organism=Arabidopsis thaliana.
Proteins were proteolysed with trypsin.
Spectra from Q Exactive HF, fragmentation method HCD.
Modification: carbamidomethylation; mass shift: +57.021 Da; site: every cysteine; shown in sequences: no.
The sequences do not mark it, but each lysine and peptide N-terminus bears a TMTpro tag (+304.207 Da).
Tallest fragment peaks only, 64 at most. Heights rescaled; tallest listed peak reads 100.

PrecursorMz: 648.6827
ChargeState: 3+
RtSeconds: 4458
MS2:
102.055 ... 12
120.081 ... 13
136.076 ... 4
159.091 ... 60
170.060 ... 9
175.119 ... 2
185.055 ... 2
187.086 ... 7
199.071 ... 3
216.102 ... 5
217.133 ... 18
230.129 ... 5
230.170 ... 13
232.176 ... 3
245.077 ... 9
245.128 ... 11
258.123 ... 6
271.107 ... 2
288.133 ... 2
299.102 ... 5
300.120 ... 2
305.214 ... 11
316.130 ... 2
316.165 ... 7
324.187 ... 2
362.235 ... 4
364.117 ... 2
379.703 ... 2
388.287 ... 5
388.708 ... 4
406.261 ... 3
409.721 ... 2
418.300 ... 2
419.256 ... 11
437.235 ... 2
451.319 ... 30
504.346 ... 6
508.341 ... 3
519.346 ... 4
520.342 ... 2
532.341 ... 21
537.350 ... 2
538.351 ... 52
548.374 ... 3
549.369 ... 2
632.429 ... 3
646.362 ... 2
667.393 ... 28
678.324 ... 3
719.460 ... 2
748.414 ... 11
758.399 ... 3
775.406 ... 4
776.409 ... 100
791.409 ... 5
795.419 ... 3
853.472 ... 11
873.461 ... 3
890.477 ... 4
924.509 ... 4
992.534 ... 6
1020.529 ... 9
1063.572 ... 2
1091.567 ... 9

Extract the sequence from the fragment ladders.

A precursor at m/z 648.6827 with charge 3+ means a neutral mass of 1943.026 Da.

Series: y; read from: C-terminus; start: water plus a proton (19.018):
y1 451.319: +432.301 = K(+304.21)
y2 538.351: +87.032 = S
y3 667.393: +129.042 = E
y4 853.472: +186.079 = W
y5 924.509: +71.037 = A
The whole peptide (MH+) lies 1019.52 above the last y ion, matching a stretch that the mass alone does not identify

b ladder (N-terminus first), start = proton (1.007):
b1 362.235: +361.228 = G with the terminal +304.21
b2 419.256: +57.021 = G
b3 532.341: +113.085 = L/I
b5 776.409: +244.068 = a gap that fits D + E (order open)
b6 873.461: +97.052 = P
b7 1020.529: +147.068 = F
b8 1091.567: +71.038 = A

Putting the steps together: GGL[244.068]PFAWESK. This is not a full sequence. L stands for leucine or isoleucine, which have the same mass.

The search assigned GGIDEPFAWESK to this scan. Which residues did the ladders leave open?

- DE: calculated 244.070, observed 244.068
The whole peptide comes to 1943.029 Da, against 1943.026 measured.

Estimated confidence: confident, 99%
Ions assigned:
  776.41 b5
  159.09 immonium W
  538.35 y2
  451.32 y1
  667.39 y3
  532.34 b3
  217.13 internal PF-CO
  120.08 immonium F
  102.06 immonium E
  245.13 internal PF
  419.26 b2
  305.21 cleaved tag
  748.41 a5
  853.47 y4
  245.08 internal DE
  1020.53 b7
  1091.57 b8
  316.17 internal PFA
  258.12 internal AW
  992.53 a7
  504.35 a3
  230.13 internal AW-CO
  362.24 b1
  924.51 y5
  758.40 b5-H2O
  873.46 b6
  1063.57 a8
  316.13 internal WE
  288.13 internal WE-CO
  520.34 y2-H2O